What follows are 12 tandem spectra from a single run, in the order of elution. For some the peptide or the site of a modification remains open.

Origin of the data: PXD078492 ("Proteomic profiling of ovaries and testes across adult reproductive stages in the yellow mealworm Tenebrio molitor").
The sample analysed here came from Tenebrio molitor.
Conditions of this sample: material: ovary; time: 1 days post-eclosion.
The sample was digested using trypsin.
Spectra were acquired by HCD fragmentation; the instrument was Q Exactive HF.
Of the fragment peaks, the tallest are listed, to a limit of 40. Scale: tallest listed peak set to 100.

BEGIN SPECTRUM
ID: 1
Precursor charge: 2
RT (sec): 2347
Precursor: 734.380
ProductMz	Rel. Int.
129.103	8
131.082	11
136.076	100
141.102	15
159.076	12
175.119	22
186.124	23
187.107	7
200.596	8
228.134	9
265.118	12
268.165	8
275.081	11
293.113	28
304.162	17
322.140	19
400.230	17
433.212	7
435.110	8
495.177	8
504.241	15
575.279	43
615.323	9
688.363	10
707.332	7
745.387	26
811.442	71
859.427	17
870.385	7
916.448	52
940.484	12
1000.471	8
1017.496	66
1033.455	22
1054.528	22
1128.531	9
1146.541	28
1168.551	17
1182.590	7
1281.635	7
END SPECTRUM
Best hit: VSVQNEPVTNPQR
ID confidence: 0.99
Backbone bonds with an ion: 8 of 12
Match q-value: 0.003
Peak annotations: 175.12: y(1), 187.11: b(2), 268.17: b(3)-H2O, 400.23: y(3), 615.32: y(5), 811.44: y(7), 940.48: y(8), 1054.53: y(9), 1182.59: y(10)

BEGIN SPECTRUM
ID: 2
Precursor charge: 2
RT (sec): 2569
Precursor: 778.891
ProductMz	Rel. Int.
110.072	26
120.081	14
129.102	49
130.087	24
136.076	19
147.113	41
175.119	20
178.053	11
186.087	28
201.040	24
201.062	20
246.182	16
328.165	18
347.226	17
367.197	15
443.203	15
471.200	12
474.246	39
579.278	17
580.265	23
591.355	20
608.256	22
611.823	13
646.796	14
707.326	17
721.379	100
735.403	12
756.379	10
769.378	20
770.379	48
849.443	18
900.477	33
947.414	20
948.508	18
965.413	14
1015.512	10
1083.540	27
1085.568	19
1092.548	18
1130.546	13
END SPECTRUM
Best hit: FADHHVNGSPFTVK selected as M+1
ID confidence: 0.99
Backbone bonds with an ion: 9 of 13
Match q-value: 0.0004
Protein: Calponin-homology (CH) domain-containing protein (GEV33_006062, A0A8J6HDC3)
Peak annotations: 110.07: H immonium, 120.08: F immonium, 129.10: y(1)-H2O, 130.09: y(1)-NH3, 147.11: y(1), 246.18: y(2), 347.23: y(3), 443.20: a(4), 471.20: b(4), 580.27: a(5), 591.36: y(5), 608.26: b(5), 611.82: y(11)(2+), 646.80: b(12)-H2O(2+), 707.33: b(6), 735.40: y(7), 769.38: p-H2O(2+), 849.44: y(8), 947.41: b(9)-H2O, 948.51: y(9), 965.41: b(9), 1085.57: y(10)

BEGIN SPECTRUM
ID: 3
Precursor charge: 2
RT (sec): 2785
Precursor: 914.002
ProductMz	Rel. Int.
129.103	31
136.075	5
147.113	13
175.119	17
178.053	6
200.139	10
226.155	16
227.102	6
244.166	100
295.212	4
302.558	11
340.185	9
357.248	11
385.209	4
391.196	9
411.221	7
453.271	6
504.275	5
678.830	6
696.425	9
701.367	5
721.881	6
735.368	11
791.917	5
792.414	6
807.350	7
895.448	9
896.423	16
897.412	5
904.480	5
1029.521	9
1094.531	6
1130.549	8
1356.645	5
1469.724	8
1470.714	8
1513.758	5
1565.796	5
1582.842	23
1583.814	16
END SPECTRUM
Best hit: AKIDEETNKTPEIIPK selected as M+1
ID confidence: 0.99
Backbone bonds with an ion: 8 of 15
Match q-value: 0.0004
Protein: Nucleosome assembly protein NAP-1 (GEV33_010824, A0A8J6HDA7)
Peak annotations: 129.10: y(1)-H2O, 147.11: y(1), 200.14: b(2), 226.16: y(2)-H2O, 227.10: internal PE, 244.17: y(2), 295.21: b(3)-H2O, 340.19: internal PEI, 357.25: y(3), 411.22: b(4)-NH3, 453.27: internal PEII, 678.83: b(12)(2+), 696.43: y(6), 735.37: b(13)(2+), 791.92: b(14)(2+), 792.41: b(14)(2+) isotope, 904.48: p-H2O(2+), 1029.52: b(9), 1130.55: b(10), 1356.65: b(12), 1469.72: b(13), 1513.76: y(13), 1565.80: b(14)-NH3, 1582.84: b(14)

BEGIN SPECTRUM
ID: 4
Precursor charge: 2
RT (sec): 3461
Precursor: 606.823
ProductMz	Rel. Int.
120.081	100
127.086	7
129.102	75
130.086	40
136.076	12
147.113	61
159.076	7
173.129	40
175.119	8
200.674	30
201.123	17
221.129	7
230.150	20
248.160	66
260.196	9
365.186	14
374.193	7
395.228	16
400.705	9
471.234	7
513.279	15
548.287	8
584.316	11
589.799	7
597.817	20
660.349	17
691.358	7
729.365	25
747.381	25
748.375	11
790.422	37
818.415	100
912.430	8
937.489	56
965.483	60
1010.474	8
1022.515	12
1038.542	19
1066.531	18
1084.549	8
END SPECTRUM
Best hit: RGE(cam)IFSAFTK
ID confidence: 0.45
Other possibilities: (cam)-RGEIFSAFTK, 0.10
Peak annotations (top candidate): 120.08: F immonium, 129.10: y(1)-H2O, 130.09: y(1)-NH3, 147.11: y(1), 159.08: internal SA, 230.15: y(2)-H2O, 248.16: y(2), 365.19: b(6)-H2O(2+), 374.19: b(6)(2+), 395.23: y(3), 400.71: b(7)-H2O(2+), 513.28: b(4), 597.82: p-H2O(2+), 660.35: b(5), 729.37: b(6)-H2O, 747.38: b(6), 790.42: a(7), 818.42: b(7), 937.49: a(8), 965.48: b(8), 1038.54: a(9), 1066.53: b(9)

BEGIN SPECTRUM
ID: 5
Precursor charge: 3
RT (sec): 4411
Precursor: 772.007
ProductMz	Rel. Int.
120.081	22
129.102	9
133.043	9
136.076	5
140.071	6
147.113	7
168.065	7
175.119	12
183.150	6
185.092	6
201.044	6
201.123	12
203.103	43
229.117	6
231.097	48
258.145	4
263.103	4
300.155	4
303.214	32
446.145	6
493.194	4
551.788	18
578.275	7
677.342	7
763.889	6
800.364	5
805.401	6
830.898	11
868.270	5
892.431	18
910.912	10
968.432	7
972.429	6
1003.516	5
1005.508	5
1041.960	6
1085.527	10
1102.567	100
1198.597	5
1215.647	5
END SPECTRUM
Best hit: TEFDC(cam)GGGNC(cam)IPLSQVC(cam)DKR selected as M+1
ID confidence: 0.99
Backbone bonds with an ion: 13 of 19
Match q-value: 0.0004
Protein: PH domain-containing protein (GEV33_004640, A0A8J6HR49)
Peak annotations: 120.08: F immonium, 133.04: C(cam) immonium, 175.12: y(1), 201.12: internal LS, 203.10: a(2), 231.10: b(2), 263.10: internal FD, 303.21: y(2), 493.19: b(4), 551.79: y(9)(2+), 578.28: y(4), 677.34: y(5), 805.40: y(6), 830.90: y(15)(2+), 892.43: y(7), 910.91: y(16)(2+), 968.43: y(17)(2+), 1005.51: y(8), 1041.96: y(18)(2+), 1102.57: y(9), 1215.65: y(10)

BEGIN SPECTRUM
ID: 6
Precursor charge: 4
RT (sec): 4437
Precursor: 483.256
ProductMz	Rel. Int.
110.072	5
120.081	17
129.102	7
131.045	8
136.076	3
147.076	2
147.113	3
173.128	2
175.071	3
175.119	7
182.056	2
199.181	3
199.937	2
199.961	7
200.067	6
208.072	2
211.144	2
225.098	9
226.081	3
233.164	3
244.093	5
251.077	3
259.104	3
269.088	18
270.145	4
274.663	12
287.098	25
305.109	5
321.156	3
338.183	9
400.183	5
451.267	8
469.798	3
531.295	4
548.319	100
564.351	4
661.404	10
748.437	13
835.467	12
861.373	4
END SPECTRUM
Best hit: SHLLLFLN(deam)KGEDHFEK selected as M+2
ID confidence: 0.70
Other possibilities: SHLLLFLNKGEDHFEK selected as M+3, 0.10
Peak annotations (top candidate): 110.07: H immonium, 120.08: F immonium, 129.10: y(1)-H2O, 147.11: y(1), 225.10: b(2), 338.18: b(3), 451.27: b(4), 564.35: b(5), 861.37: y(7)

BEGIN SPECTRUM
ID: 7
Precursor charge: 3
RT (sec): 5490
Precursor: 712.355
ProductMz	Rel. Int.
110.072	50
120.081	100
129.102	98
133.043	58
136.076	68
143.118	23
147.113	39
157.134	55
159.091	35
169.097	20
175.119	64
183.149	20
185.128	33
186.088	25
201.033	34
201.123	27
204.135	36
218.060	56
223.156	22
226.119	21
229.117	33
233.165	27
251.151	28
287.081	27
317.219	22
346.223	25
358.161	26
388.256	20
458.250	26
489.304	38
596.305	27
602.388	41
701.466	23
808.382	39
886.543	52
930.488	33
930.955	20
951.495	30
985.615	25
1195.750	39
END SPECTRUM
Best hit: GC(cam)C(cam)SAC(cam)DKPIVGQVITALGK selected as M+1
ID confidence: 0.99
Backbone bonds with an ion: 10 of 19
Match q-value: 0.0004
Protein: RNA-splicing ligase RtcB homolog (GEV33_011812, A0A8J6HAA3)
Peak annotations: 129.10: y(1)-H2O, 133.04: C(cam) immonium, 147.11: y(1), 204.14: y(2), 218.06: b(2), 317.22: y(3), 388.26: y(4), 489.30: y(5), 602.39: y(6), 886.54: y(9), 985.62: y(10), 1195.75: y(12)

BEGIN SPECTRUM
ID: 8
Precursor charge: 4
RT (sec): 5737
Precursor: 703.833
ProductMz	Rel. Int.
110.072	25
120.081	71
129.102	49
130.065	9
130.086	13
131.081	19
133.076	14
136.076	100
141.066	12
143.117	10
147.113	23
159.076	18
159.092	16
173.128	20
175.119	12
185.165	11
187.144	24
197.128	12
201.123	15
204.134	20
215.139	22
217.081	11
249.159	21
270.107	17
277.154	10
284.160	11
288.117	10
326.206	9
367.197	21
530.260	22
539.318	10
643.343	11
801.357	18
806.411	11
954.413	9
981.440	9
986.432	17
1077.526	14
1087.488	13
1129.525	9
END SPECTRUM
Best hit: ASELLAAEHGSDTHDSLGDVYLYYGK selected as M+1
ID confidence: 0.90
Backbone bonds with an ion: 9 of 25
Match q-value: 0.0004
Protein: Tetratricopeptide SHNi-TPR domain-containing protein (GEV33_011727, A0A8J6H3D8)
Peak annotations: 110.07: H immonium, 129.10: y(1)-H2O, 130.09: y(1)-NH3, 131.08: a(2), 136.08: Y immonium, 141.07: b(2)-H2O, 147.11: y(1), 159.08: b(2), 173.13: internal SL-CO, 201.12: internal SL, 204.13: y(2), 217.08: internal SE, 249.16: internal YL-CO, 270.11: b(3)-H2O, 277.15: internal YL, 288.12: b(3), 367.20: y(3), 530.26: y(4), 643.34: y(5), 806.41: y(6), 1077.53: y(9)

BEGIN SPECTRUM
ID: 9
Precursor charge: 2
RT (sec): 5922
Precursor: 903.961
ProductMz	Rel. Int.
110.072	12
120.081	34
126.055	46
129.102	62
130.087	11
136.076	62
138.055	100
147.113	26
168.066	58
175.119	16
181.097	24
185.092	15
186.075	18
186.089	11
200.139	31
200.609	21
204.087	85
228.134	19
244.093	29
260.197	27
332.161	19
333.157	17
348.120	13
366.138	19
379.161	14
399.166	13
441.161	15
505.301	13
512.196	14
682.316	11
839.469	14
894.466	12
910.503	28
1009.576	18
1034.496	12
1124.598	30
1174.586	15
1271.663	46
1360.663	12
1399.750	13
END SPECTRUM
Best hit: DAGYKFDVAYTSVLTR selected as M+1
ID confidence: 0.99
Backbone bonds with an ion: 8 of 15
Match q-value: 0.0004
Protein: Phosphoglycerate mutase (GEV33_006672, A0A8J6HLC7)
Peak annotations: 120.08: F immonium, 136.08: Y immonium, 175.12: y(1), 244.09: b(3), 682.32: b(6), 839.47: y(7), 910.50: y(8), 1009.58: y(9), 1124.60: y(10), 1271.66: y(11), 1399.75: y(12)

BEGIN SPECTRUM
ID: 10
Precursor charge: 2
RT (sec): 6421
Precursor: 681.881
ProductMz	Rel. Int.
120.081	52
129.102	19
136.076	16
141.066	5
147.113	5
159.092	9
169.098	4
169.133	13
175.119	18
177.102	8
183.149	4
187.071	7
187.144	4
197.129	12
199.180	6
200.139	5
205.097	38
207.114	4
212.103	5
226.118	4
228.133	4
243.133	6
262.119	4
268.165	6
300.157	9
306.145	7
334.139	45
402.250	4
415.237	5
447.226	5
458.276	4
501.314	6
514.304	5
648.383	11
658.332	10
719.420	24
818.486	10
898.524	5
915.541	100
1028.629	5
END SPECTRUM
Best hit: FGELPVAFVVQR selected as M+1
ID confidence: 0.99
Backbone bonds with an ion: 9 of 11
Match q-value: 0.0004
Protein: Uncharacterized protein (GEV33_011694, A0A8J6HAR9)
Peak annotations: 120.08: F immonium, 169.13: internal PV-CO, 175.12: y(1), 177.10: a(2), 187.07: internal GE, 197.13: internal PV, 200.14: internal VQ-CO, 205.10: b(2), 228.13: internal VQ, 243.13: internal EL, 268.17: internal PVA, 300.16: internal GEL, 306.15: a(3), 334.14: b(3), 402.25: y(3), 415.24: internal PVAF, 447.23: b(4), 458.28: y(8)(2+), 501.31: y(4), 514.30: internal PVAFV, 648.38: y(5), 719.42: y(6), 818.49: y(7), 915.54: y(8), 1028.63: y(9)

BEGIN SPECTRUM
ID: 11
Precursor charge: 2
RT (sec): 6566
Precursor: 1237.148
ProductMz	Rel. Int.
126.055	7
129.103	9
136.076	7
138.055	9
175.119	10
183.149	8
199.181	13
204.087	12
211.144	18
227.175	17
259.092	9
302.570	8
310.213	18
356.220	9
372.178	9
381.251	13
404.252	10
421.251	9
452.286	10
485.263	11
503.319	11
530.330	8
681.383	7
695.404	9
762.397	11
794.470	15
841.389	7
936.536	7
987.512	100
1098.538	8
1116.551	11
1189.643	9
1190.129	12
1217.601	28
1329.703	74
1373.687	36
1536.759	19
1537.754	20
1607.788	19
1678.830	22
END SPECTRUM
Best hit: LLEEPLVAAYGVTEPGAGSDVSGIK selected as M+1
ID confidence: 0.99
Backbone bonds with an ion: 14 of 24
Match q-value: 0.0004
Protein: Medium-chain specific acyl-CoA dehydrogenase, mitochondrial (GEV33_010775, A0A8J6L9G6)
Peak annotations: 129.10: y(1)-H2O, 136.08: Y immonium, 183.15: internal PL-CO, 199.18: a(2), 211.14: internal PL, 227.18: b(2), 259.09: internal EE, 310.21: internal PLV, 356.22: b(3), 372.18: internal LEE, 381.25: internal PLVA, 404.25: y(4), 452.29: internal PLVAA, 485.26: b(4), 503.32: y(5), 695.40: b(6), 762.40: y(8), 794.47: b(7), 936.54: b(9), 987.51: y(11), 1098.54: y(12)-H2O, 1116.55: y(12), 1217.60: y(13), 1373.69: y(15), 1536.76: y(16), 1537.75: y(16) isotope, 1607.79: y(17), 1678.83: y(18)

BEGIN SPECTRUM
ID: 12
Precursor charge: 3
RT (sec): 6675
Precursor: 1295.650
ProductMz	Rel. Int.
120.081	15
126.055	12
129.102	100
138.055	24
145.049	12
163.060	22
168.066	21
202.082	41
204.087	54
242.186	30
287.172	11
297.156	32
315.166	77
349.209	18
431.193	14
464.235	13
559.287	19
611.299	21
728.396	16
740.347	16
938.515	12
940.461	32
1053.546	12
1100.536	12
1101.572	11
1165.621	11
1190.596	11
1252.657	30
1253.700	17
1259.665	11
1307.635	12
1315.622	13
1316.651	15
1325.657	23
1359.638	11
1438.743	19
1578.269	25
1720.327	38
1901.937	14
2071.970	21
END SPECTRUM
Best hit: NSLKPSTPLNISPGFEKPEYEDLGNTISLEFDTTK selected as M+3
ID confidence: 0.90
Other possibilities: NSLKPSTPLN(deam)ISPGFEKPEYEDLGNTISLEFDTTK selected as M+2, 0.10
Backbone bonds with an ion: 15 of 34
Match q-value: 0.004
Peak annotations (top candidate): 120.08: F immonium, 129.10: y(1)-H2O, 202.08: b(2), 242.19: internal LK, 287.17: a(3), 297.16: b(3)-H2O, 315.17: b(3), 349.21: y(3), 431.19: internal PGFE, 464.24: y(4), 559.29: internal PGFEK, 611.30: y(5), 728.40: b(7), 740.35: y(6), 940.46: y(8), 1053.55: y(9), 1100.54: y(19)(2+), 1315.62: y(23)(2+), 1325.66: y(12), 1438.74: y(13), 1720.33: y(31)(2+), 2071.97: y(18)